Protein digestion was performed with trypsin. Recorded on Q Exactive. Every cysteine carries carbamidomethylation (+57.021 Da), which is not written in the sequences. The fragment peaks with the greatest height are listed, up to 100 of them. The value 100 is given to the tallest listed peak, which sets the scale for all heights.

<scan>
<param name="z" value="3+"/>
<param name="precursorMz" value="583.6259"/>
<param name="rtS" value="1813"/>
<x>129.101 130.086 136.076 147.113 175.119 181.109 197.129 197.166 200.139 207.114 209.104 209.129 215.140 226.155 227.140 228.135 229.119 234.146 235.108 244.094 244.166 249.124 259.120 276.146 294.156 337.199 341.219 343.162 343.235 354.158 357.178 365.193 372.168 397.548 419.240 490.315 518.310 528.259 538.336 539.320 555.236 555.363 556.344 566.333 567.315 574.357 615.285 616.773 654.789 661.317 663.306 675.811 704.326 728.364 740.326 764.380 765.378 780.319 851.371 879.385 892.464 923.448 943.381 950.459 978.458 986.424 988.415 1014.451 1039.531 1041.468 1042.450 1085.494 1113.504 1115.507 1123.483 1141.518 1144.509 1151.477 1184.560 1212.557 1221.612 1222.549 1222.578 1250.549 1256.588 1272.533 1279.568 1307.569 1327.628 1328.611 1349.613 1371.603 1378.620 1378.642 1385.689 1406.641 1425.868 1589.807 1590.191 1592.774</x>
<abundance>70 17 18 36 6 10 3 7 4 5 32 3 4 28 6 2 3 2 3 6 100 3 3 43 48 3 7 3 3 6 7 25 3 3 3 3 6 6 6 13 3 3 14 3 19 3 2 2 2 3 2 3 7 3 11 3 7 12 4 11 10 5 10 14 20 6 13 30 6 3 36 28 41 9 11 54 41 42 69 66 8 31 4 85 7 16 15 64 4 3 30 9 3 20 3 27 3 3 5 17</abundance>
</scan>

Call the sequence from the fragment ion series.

From precursor m/z 583.6259 and charge 3+, the neutral mass comes to 1747.856 Da.

Take water plus a proton (19.018) as the start and read the y series from the C-terminus:
y1 147.113: +128.095 = K
y2 244.166: +97.053 = P
y3 343.235: +99.069 = V
y 1221.612: +878.377 = an unresolved gap
y 1592.774: +371.162 = an unresolved gap
What is left from the last y ion to MH+: 156.09 = a gap, perhaps R, or G + V

b ions in order from the N-terminus, measured from a proton (1.007):
b 294.156: +293.149 = a gap, perhaps H + R
b 365.193: +71.037 = A
b 528.259: +163.066 = Y
b 615.285: +87.026 = S
b 988.415: +373.130 = an unresolved gap
b 1144.509: +156.094 = R
b 1307.569: +163.060 = Y
b 1406.641: +99.072 = V
From the last b ion to the whole peptide (MH+, less water): 324.21 = an unresolved gap

Joining the ladders at b 294.156 and y 1592.774: 137.06 = H

That gives [156.09 Da]HAYS[373.130 Da]RYVVPK; these steps do not settle the rest.

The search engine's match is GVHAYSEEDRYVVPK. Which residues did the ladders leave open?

156.09: GV, 156.090 by calculation
373.130: EED, 373.112 by calculation
The peptide's calculated mass is 1747.853 Da.

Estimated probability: 99%
Matched peaks: {"129.10": "a2", "130.09": "y1-NH3", "136.08": "imm(Y)", "147.11": "y1", "226.16": "y2-H2O", "227.14": "y2-NH3", "244.17": "y2", "276.15": "b3-H2O", "294.16": "b3", "337.20": "a4", "343.24": "y3", "365.19": "b4", "372.17": "int HAY", "419.24": "int RYV", "518.31": "int RYVV", "528.26": "b5", "615.29": "b6", "728.36": "y12^2+", "988.42": "b9", "1144.51": "b10", "1221.61": "y10", "1279.57": "a11", "1307.57": "b11", "1378.64": "a12", "1406.64": "b12", "1592.77": "y13"}